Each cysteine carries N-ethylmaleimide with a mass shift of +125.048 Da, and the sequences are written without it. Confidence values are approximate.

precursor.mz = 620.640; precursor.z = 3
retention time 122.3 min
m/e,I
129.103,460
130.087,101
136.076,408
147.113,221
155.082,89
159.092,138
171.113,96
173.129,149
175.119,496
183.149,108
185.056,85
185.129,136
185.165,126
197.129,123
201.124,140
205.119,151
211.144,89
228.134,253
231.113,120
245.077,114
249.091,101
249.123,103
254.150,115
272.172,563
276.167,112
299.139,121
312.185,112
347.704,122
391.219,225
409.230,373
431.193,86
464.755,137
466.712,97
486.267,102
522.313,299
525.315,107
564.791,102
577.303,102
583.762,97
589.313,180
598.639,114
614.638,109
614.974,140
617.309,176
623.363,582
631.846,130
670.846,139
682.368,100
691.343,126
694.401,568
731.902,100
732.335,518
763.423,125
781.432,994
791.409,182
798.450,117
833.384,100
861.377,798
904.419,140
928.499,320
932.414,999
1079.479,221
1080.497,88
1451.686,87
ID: RLSEMDEAFSATLHPR - 99%
Modified residues: none
Chemical formula: C79H126N24O26S
Calculated mass: 1858.8996 Da
Intensity explained: 68%
Species: Drosophila melanogaster
Peak labels:
int(LS-CO): 173.129
y1: 175.119
int(LS): 201.124
y3 2+: 205.119
int(DE): 245.077
y2: 272.172
y5 2+: 312.185
y6 2+: 347.704
y7 2+: 391.219
y3: 409.230
b7 2+: 431.193
y8 2+: 464.755
b8 2+: 466.712
b4: 486.267
y4: 522.313
y10 2+: 564.791
b10 2+: 583.762
a5: 589.313
parent-H2O 3+: 614.638
parent-H2O 3+ isotope: 614.974
b5: 617.309
y5: 623.363
y6: 694.401
b6: 732.335
y7-H2O: 763.423
y7: 781.432
a7: 833.384
b7: 861.377
a8: 904.419
y8: 928.499
b8: 932.414
b9: 1079.479
b13: 1451.686

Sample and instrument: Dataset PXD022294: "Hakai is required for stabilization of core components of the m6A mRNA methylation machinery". The material is from Drosophila melanogaster. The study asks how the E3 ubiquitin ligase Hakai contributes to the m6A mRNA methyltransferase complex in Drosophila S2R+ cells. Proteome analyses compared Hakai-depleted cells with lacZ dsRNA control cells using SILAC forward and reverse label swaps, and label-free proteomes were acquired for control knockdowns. Conditions of this sample: strain: S2R+; material: cells; genotype: control knockdown (lacZ dsRNA). The protease used was trypsin. Which instrument and fragmentation? Q Exactive Plus and HCD.